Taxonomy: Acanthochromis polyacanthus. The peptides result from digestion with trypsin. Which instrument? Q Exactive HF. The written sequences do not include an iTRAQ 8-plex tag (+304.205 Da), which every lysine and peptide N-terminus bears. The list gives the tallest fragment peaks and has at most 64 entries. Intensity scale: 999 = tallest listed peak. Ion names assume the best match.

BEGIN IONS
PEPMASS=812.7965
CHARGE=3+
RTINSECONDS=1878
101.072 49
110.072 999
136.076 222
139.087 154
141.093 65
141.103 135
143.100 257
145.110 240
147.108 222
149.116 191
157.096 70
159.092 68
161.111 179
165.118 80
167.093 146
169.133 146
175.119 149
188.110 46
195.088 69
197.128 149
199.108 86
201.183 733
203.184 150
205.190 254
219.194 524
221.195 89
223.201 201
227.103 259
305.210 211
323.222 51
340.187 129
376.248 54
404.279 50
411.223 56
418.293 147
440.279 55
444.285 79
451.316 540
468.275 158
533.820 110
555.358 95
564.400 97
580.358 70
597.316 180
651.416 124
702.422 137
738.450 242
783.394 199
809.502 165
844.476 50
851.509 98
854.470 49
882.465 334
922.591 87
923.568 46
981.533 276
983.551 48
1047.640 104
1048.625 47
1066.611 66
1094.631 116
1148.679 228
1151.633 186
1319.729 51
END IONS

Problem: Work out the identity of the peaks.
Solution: y1 = 451.316, y2 = 564.400, y5 = 809.502, y6 = 922.591, y8 = 1148.679, b1 = 468.275, b2 = 597.316, b3 = 783.394, b4 = 882.465, b5 = 981.533, b7 = 1151.633, a1 = 440.279, a4 = 854.470, int(PEL) = 340.187, int(PELA) = 411.223, immonium H = 110.072, immonium Y = 136.076, immonium W = 159.092, intact tag = 305.210

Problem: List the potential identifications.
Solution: YEWVVIGHPELASSIK
Est. probability: 0.99

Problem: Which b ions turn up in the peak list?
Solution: b1, b2, b3, b4, b5 and b7.

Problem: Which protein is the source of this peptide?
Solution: TBC1 domain family member 24 (A0A3Q1FGR4), residues 444 to 459.

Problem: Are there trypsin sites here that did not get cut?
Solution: Missed cleavages: none.